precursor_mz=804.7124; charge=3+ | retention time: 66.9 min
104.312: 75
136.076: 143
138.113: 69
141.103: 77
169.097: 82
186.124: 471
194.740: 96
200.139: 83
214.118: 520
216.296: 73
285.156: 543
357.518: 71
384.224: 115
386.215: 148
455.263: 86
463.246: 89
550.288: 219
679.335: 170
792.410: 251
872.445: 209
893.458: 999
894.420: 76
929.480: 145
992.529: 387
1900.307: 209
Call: NVAVASEEC[+57.0215]EAM[+15.9949]LVTIESSTQK (prob. 90%)
Modified residues: carbamidomethylation on C9 and oxidation on M12 | Formula: C98H166N26O40S2 | Monoisotopic mass: 2411.1196 Da | Error: -1.8 ppm | Explained intensity: 71% | Neutral mass: 2411.115 Da | Order taken from the database: N1-V2, S6-L13, S19-K22
What each peak is: a2 (186.12), b2 (214.12), b3 (285.16), b4 (384.22), b5 (455.26), y4 (463.25), y5 (550.29), y6 (679.34), y7 (792.41), y8 (893.46), y9 (992.53)

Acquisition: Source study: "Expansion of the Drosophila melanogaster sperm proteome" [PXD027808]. The biological material was derived from Drosophila melanogaster. The sample: strain: w1118; material: sperm from seminal vesicles; time: 7 days old; medium: cornmeal medium. For digestion, trypsin was used. Analysis was carried out on Q Exactive.